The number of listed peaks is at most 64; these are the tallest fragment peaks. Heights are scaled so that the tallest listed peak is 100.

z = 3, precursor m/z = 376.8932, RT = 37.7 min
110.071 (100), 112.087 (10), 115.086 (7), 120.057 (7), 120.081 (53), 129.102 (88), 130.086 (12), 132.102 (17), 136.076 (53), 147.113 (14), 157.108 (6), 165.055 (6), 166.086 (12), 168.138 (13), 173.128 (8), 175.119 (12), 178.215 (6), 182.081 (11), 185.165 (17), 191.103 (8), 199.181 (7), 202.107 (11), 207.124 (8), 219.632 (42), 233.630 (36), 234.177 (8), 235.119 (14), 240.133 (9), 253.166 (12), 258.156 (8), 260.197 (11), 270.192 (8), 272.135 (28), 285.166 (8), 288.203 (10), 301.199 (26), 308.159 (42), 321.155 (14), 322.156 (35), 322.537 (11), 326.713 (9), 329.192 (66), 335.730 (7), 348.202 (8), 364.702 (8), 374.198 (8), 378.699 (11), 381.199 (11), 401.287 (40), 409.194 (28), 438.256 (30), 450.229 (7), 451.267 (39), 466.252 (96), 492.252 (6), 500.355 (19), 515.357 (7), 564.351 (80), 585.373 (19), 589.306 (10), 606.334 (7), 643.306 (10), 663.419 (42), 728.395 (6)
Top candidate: RTAHVILRY
ID confidence: near certain, 99%
Mods: none | Chemical formula: C51H85N17O12 | Error: +1.2 ppm | Share of listed intensity explained: 45% | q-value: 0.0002 | Order taken from the database: R1-T2, L7-R8
Peak identities: H immonium (110.071), R-NH3 immonium (112.087), Y immonium (136.076), y1 (182.081), b4^2 (233.630), b2 (258.156), int. LR (270.192), a3 (301.199), y2-NH3 (321.155), b3 (329.192), a4 (438.256), y3 (451.267), b4 (466.252), y4 (564.351), y5 (663.419)

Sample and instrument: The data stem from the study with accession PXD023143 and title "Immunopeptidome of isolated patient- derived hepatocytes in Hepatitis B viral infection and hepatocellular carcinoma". The sample comes from Homo sapiens. Experimental condition: extract: HLA-I bound peptides (immunoprecipitation). Data were acquired on peptides that had not been treated with a protease. The instrument in this experiment was Orbitrap Fusion Lumos; ions were fragmented by HCD.